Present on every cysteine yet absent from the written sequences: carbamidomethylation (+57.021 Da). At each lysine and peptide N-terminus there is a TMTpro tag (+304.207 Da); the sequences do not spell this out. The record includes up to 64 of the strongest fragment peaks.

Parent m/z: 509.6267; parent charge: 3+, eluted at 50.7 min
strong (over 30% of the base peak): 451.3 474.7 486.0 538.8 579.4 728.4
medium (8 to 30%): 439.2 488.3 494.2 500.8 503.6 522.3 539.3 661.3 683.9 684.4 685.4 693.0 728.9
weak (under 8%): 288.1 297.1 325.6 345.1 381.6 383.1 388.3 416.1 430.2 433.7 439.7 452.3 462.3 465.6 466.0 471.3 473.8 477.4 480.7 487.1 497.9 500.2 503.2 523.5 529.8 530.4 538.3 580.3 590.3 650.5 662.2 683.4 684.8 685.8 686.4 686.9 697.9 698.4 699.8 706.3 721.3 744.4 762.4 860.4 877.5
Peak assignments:
* 474.7 = b7 2+
* 538.8 = b9 2+
* 451.3 = y1
* 579.4 = y3
* 439.2 = b6 2+
* 522.3 = y2
* 494.2 = b8-H2O 2+
* 661.3 = b4
* 452.3 = y1 13C
* 580.3 = y3 13C
* 590.3 = b3
* 433.7 = y6 2+
* 744.4 = b5-H2O
* 877.5 = b6
* 523.5 = y2 13C
* 662.2 = b4 13C
* 650.5 = y4
* 762.4 = b5
What it could be:
- DGIATDAGAK (99%)
Modifications: only the fixed ones | Chemical formula: C53[13C]14H113N13[15N]4O22 | Precursor error: -0.9 ppm | Explained intensity: 54% | Bond coverage: 7 of 9 | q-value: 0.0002 | Source protein: Aldehyde dehydrogenase, PaaZ (KY5_4116c, A0A291QCD0) | Precursor neutral mass: 1525.858 Da

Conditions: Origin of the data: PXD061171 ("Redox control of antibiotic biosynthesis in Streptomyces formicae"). The sample was obtained from Streptomyces formicae. Sample details: material: whole-cell biomass; medium: SFM agar; time: 5 days growth. Cleaved with trypsin. Mass spectrometer Orbitrap Eclipse, fragmentation CID. Fragment tolerance: 0.5 m/z.